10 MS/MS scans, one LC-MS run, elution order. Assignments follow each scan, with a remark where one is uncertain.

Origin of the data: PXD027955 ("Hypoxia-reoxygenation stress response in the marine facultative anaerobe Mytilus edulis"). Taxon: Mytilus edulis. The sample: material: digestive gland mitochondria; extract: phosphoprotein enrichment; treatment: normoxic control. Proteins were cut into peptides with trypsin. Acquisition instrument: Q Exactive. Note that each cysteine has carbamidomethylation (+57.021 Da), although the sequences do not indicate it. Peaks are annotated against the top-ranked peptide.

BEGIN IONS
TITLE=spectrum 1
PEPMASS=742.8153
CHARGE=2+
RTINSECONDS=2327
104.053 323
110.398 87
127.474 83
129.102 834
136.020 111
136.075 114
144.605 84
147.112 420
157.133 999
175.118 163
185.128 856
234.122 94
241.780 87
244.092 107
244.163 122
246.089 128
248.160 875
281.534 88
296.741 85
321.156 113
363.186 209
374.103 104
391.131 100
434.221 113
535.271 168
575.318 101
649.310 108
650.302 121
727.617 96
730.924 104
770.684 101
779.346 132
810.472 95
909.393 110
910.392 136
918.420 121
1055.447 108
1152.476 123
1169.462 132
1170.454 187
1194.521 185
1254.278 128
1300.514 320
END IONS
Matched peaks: 147.11 y1; 248.16 y2; 363.19 y3; 434.22 y4; 535.27 y5; 650.30 y6; 779.35 y7; 1169.46 y10; 1300.51 y11; 185.13 b2; 129.10 y1-H2O; 157.13 a2; 244.09 internal NE; 246.09 internal MN; 104.05 imm(M)
Matches:
- AIMNEM(+15.99)EN(+0.98)TADTK (prob. 95%)
Cleavages seen: 9 of 12

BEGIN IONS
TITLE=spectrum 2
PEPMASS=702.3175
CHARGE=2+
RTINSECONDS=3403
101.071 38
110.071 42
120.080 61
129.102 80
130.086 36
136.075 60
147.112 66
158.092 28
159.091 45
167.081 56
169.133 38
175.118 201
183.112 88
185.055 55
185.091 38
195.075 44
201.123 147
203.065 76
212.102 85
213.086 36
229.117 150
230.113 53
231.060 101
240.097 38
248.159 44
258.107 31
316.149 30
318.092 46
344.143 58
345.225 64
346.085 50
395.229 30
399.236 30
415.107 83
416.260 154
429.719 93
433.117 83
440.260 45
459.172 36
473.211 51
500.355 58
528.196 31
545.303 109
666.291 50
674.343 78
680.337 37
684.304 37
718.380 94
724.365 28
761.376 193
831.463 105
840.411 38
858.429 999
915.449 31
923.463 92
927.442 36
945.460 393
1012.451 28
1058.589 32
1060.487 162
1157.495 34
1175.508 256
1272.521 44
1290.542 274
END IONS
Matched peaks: 175.12 y1; 345.23 y3; 416.26 y4; 545.30 y5; 674.34 y6; 858.43 y8; 429.72 y8(2+); 945.46 y9; 1060.49 y10; 1175.51 y11; 1290.54 y12; 229.12 b2; 344.14 b3; 459.17 b4; 158.09 y1-NH3; 399.24 y4-NH3; 840.41 y8-H2O; 927.44 y9-H2O; 1157.50 y11-H2O; 1272.52 y12-H2O; 528.20 b5-H2O; 201.12 a2; 316.15 a3; 185.06 internal DS-H2O; 185.09 internal P(+15.99)A; 203.07 internal DS; 231.06 internal DD; 240.10 internal EAG-H2O; 258.11 internal EAG; 318.09 internal DDS; 346.09 internal DDD; 433.12 internal DDDS
Matches:
- IDDDSP(+15.99)AEEAGLR (prob. 45%)

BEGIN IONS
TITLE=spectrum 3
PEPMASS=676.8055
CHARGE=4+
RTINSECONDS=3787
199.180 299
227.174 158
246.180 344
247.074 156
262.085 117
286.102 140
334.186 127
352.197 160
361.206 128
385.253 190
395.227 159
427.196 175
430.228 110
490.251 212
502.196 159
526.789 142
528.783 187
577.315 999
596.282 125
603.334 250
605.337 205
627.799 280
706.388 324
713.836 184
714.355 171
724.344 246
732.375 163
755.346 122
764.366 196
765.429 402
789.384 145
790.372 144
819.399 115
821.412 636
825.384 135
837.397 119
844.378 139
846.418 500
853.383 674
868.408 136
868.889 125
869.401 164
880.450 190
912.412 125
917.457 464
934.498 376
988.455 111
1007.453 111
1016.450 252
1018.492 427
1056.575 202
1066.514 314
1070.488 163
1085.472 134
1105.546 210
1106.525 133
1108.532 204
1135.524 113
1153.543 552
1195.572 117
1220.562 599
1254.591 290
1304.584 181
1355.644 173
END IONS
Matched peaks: 395.23 y3; 765.43 y6; 880.45 y7; 1066.51 y9; 1153.54 y10; 1254.59 y11; 627.80 y11(2+); 1355.64 y12; 713.84 y13(2+); 764.37 y14(2+); 844.38 y15(2+); 352.20 b3; 596.28 b5; 724.34 b6; 853.38 b7; 427.20 b7(2+); 1016.45 b8; 1135.52 y10-H2O; 334.19 b3-H2O; 789.38 b7-CH4SO; 825.38 a7; 988.46 a8; 502.20 internal PM(+15.99)QE
Matches:
- LTHPM(+15.99)QEYCTATTSGEDVRDFTK at M+1 (prob. 95%)
Cleavages seen: 14 of 22

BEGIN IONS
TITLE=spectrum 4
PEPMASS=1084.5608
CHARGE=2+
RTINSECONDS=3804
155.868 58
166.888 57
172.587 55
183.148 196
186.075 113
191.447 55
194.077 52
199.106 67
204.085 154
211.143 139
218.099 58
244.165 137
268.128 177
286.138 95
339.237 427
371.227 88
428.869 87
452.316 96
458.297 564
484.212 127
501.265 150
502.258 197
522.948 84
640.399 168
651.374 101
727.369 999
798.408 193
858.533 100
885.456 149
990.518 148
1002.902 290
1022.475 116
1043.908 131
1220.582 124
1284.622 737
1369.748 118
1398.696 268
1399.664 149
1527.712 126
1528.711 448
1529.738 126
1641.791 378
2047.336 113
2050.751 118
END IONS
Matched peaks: 244.17 y2; 502.26 y5; 727.37 y7; 798.41 y8; 1284.62 y12; 1399.66 y13; 1528.71 y14; 1641.79 y15; 885.46 y16(2+); 990.52 y18(2+); 286.14 b3; 640.40 b6; 268.13 b3-H2O; 183.15 internal PI-CO; 199.11 internal TP; 211.14 internal PI; 339.24 internal PIK; 371.23 internal KIE; 484.21 internal PQGSN
Matches:
- STPIKIEN(+0.98)PNQFAPQGSNPK (prob. 85%)
- STPIKIENPNQFAPQGSNPK at M+1 (prob. 5%)
The extra dalton could be deamidation or an isotope peak.
Cleavages seen: 11 of 19

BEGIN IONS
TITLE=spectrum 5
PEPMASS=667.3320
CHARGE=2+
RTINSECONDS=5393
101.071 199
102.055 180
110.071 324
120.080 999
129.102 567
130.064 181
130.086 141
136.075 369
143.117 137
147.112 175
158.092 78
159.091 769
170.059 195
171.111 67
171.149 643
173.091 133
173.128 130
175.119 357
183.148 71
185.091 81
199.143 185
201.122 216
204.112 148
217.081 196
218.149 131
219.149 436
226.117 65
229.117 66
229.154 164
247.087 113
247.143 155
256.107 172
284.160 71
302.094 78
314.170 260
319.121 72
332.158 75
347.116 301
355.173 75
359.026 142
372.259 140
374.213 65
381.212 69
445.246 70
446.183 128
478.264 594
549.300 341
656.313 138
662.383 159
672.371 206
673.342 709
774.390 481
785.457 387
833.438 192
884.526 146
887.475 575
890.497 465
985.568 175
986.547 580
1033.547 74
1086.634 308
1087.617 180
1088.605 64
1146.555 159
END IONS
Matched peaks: 175.12 y1; 673.34 y5; 774.39 y6; 887.48 y7; 986.55 y8; 347.12 b2; 446.18 b3; 158.09 y1-NH3; 656.31 y5-NH3; 319.12 a2; 101.07 imm(Q); 159.09 imm(W)
Matches:
- WCVLTPQCLR at M+1 (prob. 99%)
Cleavages seen: 5 of 9

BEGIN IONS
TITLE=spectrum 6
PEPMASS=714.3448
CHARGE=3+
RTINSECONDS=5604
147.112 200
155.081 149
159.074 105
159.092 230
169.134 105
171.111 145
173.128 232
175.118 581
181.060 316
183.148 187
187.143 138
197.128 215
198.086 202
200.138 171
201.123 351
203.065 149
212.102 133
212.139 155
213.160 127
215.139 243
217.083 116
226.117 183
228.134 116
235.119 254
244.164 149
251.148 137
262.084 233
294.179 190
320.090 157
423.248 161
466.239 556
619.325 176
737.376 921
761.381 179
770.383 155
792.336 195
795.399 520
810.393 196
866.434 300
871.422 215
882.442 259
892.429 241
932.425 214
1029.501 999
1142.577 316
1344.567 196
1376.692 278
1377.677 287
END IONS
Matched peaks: 175.12 y1; 466.24 y4; 795.40 y7; 866.43 y8; 1029.50 y9; 1142.58 y10; 1376.69 y12; 737.38 y13(2+); 262.08 b2; 198.09 b2-CH4SO
Matches:
- NM(+15.99)YELPPHIYAITDGAYR at M+1 (prob. 99%)
Cleavages seen: 9 of 17

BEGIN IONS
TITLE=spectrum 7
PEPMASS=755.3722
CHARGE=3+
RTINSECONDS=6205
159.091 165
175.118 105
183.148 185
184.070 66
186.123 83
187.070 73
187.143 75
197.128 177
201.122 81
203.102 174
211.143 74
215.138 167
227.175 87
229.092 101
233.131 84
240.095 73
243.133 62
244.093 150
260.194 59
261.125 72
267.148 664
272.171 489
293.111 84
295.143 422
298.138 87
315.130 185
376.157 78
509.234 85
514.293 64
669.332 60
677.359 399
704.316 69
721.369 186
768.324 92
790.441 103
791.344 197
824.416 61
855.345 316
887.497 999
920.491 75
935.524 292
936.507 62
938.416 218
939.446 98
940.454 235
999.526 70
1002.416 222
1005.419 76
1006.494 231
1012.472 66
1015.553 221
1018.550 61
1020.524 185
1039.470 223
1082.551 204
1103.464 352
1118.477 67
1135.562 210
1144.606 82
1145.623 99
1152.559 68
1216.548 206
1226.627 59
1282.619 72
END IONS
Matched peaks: 175.12 y1; 272.17 y2; 514.29 y4; 677.36 y5; 790.44 y6; 887.50 y7; 1015.55 y8; 1144.61 y9; 293.11 b2; 1005.42 b9; 298.14 internal PAE
Matches:
- YENVDSPAEIEQPIYLEPR at M+2 (prob. 99%)
Cleavages seen: 10 of 18

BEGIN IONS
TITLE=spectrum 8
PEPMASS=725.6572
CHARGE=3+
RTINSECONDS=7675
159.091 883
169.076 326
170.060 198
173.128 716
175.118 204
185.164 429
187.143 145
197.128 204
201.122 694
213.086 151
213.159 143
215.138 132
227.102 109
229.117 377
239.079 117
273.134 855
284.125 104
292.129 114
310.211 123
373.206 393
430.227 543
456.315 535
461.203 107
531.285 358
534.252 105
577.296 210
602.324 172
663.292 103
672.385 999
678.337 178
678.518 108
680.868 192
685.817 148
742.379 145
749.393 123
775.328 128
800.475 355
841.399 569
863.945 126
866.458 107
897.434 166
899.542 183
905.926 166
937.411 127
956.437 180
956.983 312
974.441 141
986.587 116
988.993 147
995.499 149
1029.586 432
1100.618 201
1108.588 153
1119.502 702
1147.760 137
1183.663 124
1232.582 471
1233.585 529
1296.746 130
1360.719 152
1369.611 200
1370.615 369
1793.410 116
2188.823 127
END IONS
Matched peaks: 373.21 y3; 430.23 y4; 577.30 y5; 678.34 y6; 841.40 y7; 956.44 y8; 1119.50 y9; 1232.58 y10; 1369.61 y11; 937.41 y15(2+); 273.13 a2; 284.13 internal GPE; 159.09 imm(W); 1233.59 y10 13C; 1370.62 y11 13C
Matches:
- NWEDM(+15.99)LHLYDYTFGPEK at M+1 (prob. 95%)
Cleavages seen: 10 of 16

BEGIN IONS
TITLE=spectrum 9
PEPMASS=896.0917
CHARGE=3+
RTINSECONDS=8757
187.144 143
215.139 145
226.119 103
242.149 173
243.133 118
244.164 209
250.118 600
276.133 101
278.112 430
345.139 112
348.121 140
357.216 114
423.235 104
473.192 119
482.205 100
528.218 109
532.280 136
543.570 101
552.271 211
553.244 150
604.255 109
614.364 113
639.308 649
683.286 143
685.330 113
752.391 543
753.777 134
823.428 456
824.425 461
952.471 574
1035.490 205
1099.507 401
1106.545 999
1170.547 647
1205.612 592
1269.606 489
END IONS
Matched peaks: 423.24 y3; 552.27 y4; 639.31 y5; 752.39 y6; 823.43 y7; 952.47 y8; 1099.51 y9; 1170.55 y10; 1269.61 y11; 278.11 b2; 482.21 b4; 553.24 b5; 1106.55 y10-CH4SO; 1205.61 y11-CH4SO; 683.29 b6-NH3; 250.12 a2; 187.14 internal TL-CO; 215.14 internal TL; 276.13 internal FGA; 345.14 internal TQD; 348.12 internal AM(+15.99)E; 824.43 y7 13C
Matches:
- NYFGAFASTQDTLVAM(+15.99)EALSEFTR at M+1 (prob. 98%)
Cleavages seen: 12 of 23

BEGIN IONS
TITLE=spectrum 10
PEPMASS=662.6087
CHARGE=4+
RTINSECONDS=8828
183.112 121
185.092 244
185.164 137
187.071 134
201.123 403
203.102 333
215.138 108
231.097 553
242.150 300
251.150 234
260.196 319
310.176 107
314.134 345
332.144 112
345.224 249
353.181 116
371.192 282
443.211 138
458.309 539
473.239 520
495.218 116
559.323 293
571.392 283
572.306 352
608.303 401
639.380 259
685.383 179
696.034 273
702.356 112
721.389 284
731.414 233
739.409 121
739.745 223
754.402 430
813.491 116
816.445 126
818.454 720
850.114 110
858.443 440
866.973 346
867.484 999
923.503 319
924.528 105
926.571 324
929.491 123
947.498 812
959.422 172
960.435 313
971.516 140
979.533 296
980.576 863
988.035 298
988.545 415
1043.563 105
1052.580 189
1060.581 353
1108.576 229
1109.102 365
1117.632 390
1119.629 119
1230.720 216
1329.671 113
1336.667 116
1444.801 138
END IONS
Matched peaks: 260.20 y2; 639.38 y5; 754.40 y6; 867.48 y7; 980.58 y8; 1117.63 y9; 559.32 y9(2+); 1230.72 y10; 1444.80 y12; 866.97 y14(2+); 923.50 y15(2+); 988.04 y16(2+); 739.41 y18(3+); 201.12 b2; 979.53 y16-NH3(2+); 1043.56 y17-NH3(2+); 183.11 b2-H2O; 314.13 internal TTE-H2O; 332.14 internal TTE; 353.18 internal ELQ-H2O; 371.19 internal ELQ; 495.22 internal LDEH; 739.75 y18(3+) 13C; 988.55 y16(2+) 13C
Matches:
- VTTELQEICKDVLHLLDEHLLK at M+1 (prob. 70%)
- VTTELQ(+0.98)EICKDVLHLLDEHLLK (prob. 15%)
The extra dalton could be deamidation or an isotope peak.